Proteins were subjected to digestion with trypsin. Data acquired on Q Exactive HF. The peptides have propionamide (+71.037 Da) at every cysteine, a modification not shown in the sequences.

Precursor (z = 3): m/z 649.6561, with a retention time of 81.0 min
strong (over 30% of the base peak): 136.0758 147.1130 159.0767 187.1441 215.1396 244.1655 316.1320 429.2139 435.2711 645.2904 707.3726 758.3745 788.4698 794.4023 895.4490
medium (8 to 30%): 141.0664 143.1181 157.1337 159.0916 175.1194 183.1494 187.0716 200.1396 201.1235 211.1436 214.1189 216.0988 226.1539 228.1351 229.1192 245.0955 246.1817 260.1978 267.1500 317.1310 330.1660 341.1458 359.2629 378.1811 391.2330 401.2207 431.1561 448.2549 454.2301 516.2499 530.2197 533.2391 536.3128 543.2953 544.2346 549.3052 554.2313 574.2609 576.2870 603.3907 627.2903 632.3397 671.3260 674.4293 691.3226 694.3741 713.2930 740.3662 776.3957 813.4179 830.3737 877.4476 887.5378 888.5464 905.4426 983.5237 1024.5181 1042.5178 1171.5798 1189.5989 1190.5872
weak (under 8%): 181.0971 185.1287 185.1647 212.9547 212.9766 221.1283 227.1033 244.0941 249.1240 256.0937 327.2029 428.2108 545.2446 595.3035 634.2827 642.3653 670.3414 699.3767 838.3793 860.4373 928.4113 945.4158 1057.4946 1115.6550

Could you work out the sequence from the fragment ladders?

Charge 3+ and m/z 649.6561 put the neutral mass of the precursor at 1945.946 Da.

y series, read from the C-terminus, starting from water plus a proton (19.018):
y1 147.1130: +128.0952 = K
y2 244.1655: +97.0525 = P
y3 391.2330: +147.0675 = F
y4 448.2549: +57.0219 = G
y5 549.3052: +101.0503 = T
y7 707.3726: +158.0674 = perhaps A + S, or G + T (order unknown)
y8 794.4023: +87.0297 = S
y9 895.4490: +101.0467 = T
y10 1042.5178: +147.0688 = F
y11 1189.5989: +147.0811 = F
From the last y ion to the intact peptide (MH+): 757.35 = an open gap

b ladder (N-terminus first), start = proton (1.007):
b2 215.1396: +214.1323 = perhaps L/I + T (order unknown)
b3 330.1660: +115.0264 = D
b5 574.2609: +244.0949 = perhaps M(+15.99) + P (order unknown)
b6 645.2904: +71.0295 = A
b7 758.3745: +113.0841 = L/I
b8 905.4426: +147.0681 = F

Reading, N- to C-terminus: [214.1323]D[244.0949]ALFFTS[158.0674]TGFPK (unresolved stretches are given as masses). Read L as L or I.

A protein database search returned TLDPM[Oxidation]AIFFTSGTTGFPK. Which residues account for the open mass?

- TL: calculated 214.132, observed 214.1323
- PM[Oxidation]: calculated 244.088, observed 244.0949
- GT: calculated 158.069, observed 158.0674
The whole peptide comes to 1945.950 Da, against 1945.946 measured.

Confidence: confident, 99%
Fragment ions: 141.0664 [int(GT-H2O)]; 147.1130 [y1+]; 157.1337 [int(AI-CO)]; 159.0767 [int(GT)]; 185.1287 [int(AI)]; 187.1441 [a2+]; 201.1235 [int(LD-CO)]; 215.1396 [b2+]; 221.1283 [int(FT-CO)]; 226.1539 [y2-H2O+]; 229.1192 [int(LD)]; 244.1655 [y2+]; 245.0955 [int(PM[Oxidation])]; 249.1240 [int(FT)]; 316.1320 [int(PM[Oxidation]A)]; 330.1660 [b3+]; 391.2330 [y3+]; 429.2139 [int(PM[Oxidation]AI)]; 431.1561 [int(DPM[Oxidation]A)]; 448.2549 [y4+]; 549.3052 [y5+]; 574.2609 [b5+]; 576.2870 [int(PM[Oxidation]AIF)]; 595.3035 [y11++]; 632.3397 [y6-H2O+]; 645.2904 [b6+]; 694.3741 [b7-CH4SO+]; 707.3726 [y7+]; 740.3662 [b7-H2O+]; 758.3745 [b7+]; 776.3957 [y8-H2O+]; 794.4023 [y8+]; 877.4476 [y9-H2O+]; 895.4490 [y9+]; 905.4426 [b8+]; 1024.5181 [y10-H2O+]; 1042.5178 [y10+]; 1171.5798 [y11-H2O+]; 1189.5989 [y11+]
Likely also present: DASQQSNVNLVNAMLLVK, charge 3, m/z 648.68; its peaks: 187.0716 [b2+]; 246.1817 [y2+]; 359.2629 [y3+]; 530.2197 [b5+]; 603.3907 [y5+]; 674.4293 [y6+]; 788.4698 [y7+]; 887.5378 [y8+]; 1057.4946 [b10+]